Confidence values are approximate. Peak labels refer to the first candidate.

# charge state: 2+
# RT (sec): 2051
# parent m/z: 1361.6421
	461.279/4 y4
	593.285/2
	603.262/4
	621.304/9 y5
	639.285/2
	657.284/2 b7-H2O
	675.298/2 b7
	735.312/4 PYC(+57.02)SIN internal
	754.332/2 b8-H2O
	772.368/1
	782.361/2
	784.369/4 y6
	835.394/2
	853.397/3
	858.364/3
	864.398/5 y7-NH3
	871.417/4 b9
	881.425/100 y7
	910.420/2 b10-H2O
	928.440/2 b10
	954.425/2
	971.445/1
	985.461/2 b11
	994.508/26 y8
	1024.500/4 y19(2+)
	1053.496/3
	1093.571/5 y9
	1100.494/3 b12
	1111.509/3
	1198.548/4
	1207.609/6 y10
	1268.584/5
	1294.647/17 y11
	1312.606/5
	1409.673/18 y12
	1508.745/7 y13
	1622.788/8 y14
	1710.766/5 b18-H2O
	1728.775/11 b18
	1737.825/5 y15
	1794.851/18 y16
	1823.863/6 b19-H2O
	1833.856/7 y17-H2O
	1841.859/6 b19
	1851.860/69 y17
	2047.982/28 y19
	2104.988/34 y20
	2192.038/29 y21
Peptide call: ATTEQSGPVGGDNVDSNVLPYC(+57.02)SINK, 99%
Elemental formula: C113H180N32O44S
Cleavages seen: 17 of 25

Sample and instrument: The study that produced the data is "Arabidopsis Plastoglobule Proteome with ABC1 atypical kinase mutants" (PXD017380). Derived from Arabidopsis thaliana. Sample conditions: strain: Col-0; time: 2.5 weeks growth; medium: soil, 16 hour photoperiod. Enzyme: trypsin. Spectra from Q Exactive.